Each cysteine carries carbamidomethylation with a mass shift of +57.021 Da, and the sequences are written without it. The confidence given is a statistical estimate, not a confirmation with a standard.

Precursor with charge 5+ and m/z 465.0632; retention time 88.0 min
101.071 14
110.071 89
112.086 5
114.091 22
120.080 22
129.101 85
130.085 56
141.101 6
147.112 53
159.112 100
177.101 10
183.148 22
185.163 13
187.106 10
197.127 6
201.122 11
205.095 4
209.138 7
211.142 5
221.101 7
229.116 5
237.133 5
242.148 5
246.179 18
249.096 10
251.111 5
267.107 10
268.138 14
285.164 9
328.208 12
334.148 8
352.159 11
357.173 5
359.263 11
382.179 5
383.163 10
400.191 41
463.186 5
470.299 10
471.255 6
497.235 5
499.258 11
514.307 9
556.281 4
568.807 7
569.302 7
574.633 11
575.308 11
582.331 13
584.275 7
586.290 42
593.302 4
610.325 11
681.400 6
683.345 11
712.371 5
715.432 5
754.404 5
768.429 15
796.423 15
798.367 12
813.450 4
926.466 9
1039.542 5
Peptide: SVQRDPIKGFLEHVDLQLVK - 0.99
Modifications: none
Calculated monoisotopic mass: 2320.2903 Da
Error: -4.6 ppm
Backbone bonds with an ion: 10 of 19
Organism: Streptomyces coelicolor
Measured neutral mass: 2320.280 Da
Peaks accounted for: 159.112 a2+, 110.071 immonium H, 129.101 y1-H2O+, 130.085 y1-NH3+, 147.112 y1+, 586.290 b5+, 400.191 internal-QRD, 183.148 internal-PI-CO, 120.080 immonium F, 246.179 y2+, 768.429 a7+, 796.423 b7+, 101.071 immonium Q, 499.258 internal-VQRD, 359.263 y3+, 352.159 internal-HVD, 683.345 b6+, 574.633 b15+++, 201.122 internal-DL-CO, 249.096 internal-EH-H2O, 470.299 y4-NH3+, 187.106 b2+, 267.107 internal-EH, 177.101 internal-GF-CO, 285.164 internal-QR, 209.138 internal-HV-CO, 357.173 internal-DLQ, 242.148 internal-LQ, 112.086 immonium R-NH3, 211.142 internal-PI, 754.404 b13++, 237.133 internal-HV, 715.432 y6+, 229.116 internal-DL, 205.095 internal-GF

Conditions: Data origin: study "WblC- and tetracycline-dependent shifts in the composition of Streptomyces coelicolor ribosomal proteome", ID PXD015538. Organism of origin: Streptomyces coelicolor A3(2). Recorded for this sample: strain: A3(2); material: 70S ribosome fraction; genotype: wblC deletion mutant; treatment: tetracycline; dose: 0.25 µg/ml; time: 2 h. Enzymatic digestion was performed using trypsin. The instrument in this experiment was Q Exactive; ions were fragmented by HCD.